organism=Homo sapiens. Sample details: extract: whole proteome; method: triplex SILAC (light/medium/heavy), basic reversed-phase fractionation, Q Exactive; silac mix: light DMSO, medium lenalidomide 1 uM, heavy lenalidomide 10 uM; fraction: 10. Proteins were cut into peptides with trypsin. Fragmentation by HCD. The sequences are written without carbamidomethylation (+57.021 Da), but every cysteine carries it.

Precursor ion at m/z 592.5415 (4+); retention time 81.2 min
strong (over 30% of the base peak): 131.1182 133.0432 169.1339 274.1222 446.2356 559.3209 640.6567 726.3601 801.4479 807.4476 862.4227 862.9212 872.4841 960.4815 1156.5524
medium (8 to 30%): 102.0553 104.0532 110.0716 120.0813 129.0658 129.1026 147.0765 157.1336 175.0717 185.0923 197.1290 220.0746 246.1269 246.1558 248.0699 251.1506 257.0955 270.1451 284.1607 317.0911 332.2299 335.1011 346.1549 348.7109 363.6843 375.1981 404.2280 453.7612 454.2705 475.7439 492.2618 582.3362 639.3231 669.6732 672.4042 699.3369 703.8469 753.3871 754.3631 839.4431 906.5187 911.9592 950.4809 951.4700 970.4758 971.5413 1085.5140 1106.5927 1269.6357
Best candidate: LCSSPVSMVHLADMLSFCGKK
Confidence in the match: confident
Theoretical neutral mass: 2366.1255 Da
Matched intensity: 50%
Taxon: Homo sapiens
Peak identities:
332.2299,y3
492.2618,y4
639.3231,y5
726.3601,y6
363.6843,y6++
839.4431,y7
970.4758,y8
1085.5140,y9
1156.5524,y10
1269.6357,y11
703.8469,y12++
753.3871,y13++
862.4227,y15++
911.9592,y16++
960.4815,y17++
640.6567,y17+++
669.6732,y18+++
274.1222,b2
699.3369,b13++
129.1026,y1-H2O
951.4700,y17-H2O++
246.1269,a2
284.1607,internal SPV
317.0911,internal CSS-H2O
335.1011,internal CSS
346.1549,internal CGK
104.0532,imm M
110.0716,imm H
120.0813,imm F
133.0432,imm C(cam)
862.9212,y15++ M+1